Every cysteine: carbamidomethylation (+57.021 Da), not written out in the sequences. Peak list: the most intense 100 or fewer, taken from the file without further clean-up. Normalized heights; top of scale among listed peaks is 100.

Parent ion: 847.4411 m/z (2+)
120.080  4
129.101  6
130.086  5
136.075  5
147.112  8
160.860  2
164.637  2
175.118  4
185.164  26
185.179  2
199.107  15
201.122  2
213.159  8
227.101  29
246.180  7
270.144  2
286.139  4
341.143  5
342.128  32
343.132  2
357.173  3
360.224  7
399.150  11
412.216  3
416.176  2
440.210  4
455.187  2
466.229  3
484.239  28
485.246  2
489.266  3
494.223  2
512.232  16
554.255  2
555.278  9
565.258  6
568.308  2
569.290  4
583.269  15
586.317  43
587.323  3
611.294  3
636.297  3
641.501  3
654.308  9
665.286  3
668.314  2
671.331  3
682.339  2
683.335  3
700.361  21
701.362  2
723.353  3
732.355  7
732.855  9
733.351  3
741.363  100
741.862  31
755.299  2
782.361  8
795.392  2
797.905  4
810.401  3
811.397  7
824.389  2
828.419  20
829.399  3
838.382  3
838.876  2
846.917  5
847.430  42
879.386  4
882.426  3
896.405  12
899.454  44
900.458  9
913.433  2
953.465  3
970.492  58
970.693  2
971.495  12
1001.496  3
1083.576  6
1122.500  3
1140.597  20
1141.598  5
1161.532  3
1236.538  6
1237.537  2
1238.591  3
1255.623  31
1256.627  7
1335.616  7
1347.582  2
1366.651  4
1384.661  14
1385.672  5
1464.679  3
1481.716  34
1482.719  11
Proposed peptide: VIPEDGLAAQNPENVK
Estimated probability: 99%
PTMs: none
Elemental formula: C73H120N20O26
Calculated mass: 1692.8683 Da
Backbone bonds with an ion: 15 of 15
Precursor neutral mass: 1692.868 Da
Order not shown by the fragments: none
Labelled peaks: y1-H2O 129.10, y1-NH3 130.09, y1 147.11, a2 185.16, internal-PE-CO 199.11, b2 213.16, internal-PE 227.10, y2 246.18, internal-DGL 286.14, internal-NPE 341.14, internal-PED 342.13, internal-PED+i 343.13, internal-DGLA 357.17, y3 360.22, internal-PEDG 399.15, internal-PENV 440.21, internal-NPEN 455.19, y4 489.27, internal-PEDGL 512.23, y5-H2O 568.31, y5-NH3 569.29, internal-PEDGLA 583.27, y5 586.32, y5+i 587.32, y6-NH3 683.34, y6 700.36, y6+i 701.36, y14-H2O^2 732.36, y14-NH3^2 732.86, y14-NH3^2+i 733.35, y14^2 741.36, y14^2+i 741.86, y15^2 797.91, y7-H2O 810.40, y7-NH3 811.40, y7 828.42, y8-NH3 882.43, y8 899.45, y8+i 900.46, y9-NH3 953.47, y9 970.49, y9+i 971.50, y10 1083.58, y11 1140.60, y11+i 1141.60, y12-NH3 1238.59, y12 1255.62, y12+i 1256.63, y13-H2O 1366.65, y13 1384.66, y13+i 1385.67, y14-NH3 1464.68, y14 1481.72, y14+i 1482.72

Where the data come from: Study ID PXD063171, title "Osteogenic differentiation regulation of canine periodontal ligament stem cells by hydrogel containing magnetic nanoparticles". The sample was sourced from Canis lupus lupus. Enzyme used for proteolysis: trypsin. MS used: Q Exactive.